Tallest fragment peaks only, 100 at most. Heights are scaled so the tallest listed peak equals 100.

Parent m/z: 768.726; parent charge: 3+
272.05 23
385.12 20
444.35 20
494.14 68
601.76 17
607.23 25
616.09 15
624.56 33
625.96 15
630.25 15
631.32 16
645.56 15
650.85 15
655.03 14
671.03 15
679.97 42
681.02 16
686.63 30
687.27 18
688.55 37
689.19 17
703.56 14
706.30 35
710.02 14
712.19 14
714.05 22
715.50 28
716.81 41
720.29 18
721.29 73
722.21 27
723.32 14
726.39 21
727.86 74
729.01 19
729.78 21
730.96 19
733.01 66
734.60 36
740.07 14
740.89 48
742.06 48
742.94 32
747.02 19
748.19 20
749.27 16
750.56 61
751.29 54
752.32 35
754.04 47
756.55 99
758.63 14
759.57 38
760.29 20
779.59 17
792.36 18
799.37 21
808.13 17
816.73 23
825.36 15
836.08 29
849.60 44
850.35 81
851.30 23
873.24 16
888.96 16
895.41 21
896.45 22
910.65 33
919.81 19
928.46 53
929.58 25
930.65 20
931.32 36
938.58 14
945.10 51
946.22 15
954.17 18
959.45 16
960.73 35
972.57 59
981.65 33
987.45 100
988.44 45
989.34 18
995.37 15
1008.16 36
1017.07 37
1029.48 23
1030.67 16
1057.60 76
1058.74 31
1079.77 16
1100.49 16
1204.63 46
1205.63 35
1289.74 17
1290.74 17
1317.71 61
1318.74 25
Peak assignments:
y2 272.05
b3 385.12
y4 444.35
y5 607.23
y10++ 624.56
y18+++ 716.81
y6 721.29
y6 isotope 722.21
b12++ 727.86
b13++ 792.36
b7 799.37
b14++ 849.60
y7 850.35
y7 isotope 851.30
b8 928.46
b8 isotope 929.58
b15++ 931.32
y16++ 960.73
b16++ 981.65
y8 987.45
y8 isotope 988.44
b17++ 1017.07
b9 1057.60
b9 isotope 1058.74
y9 1100.49
b10 1204.63
b10 isotope 1205.63
b11 1317.71
b11 isotope 1318.74
Suggested sequence: RLDISTLEEFIHENYTAPR
Posterior probability: 0.99
Other candidates: none
Molecular formula: C102H158N28O33
Monoisotopic mass: 2303.1546 Da
Intensity explained: 39%
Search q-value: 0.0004

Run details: Digested with trypsin. The peptide ions were fragmented by CID. Fragment masses are of low resolution, good to about 0.5 m/z.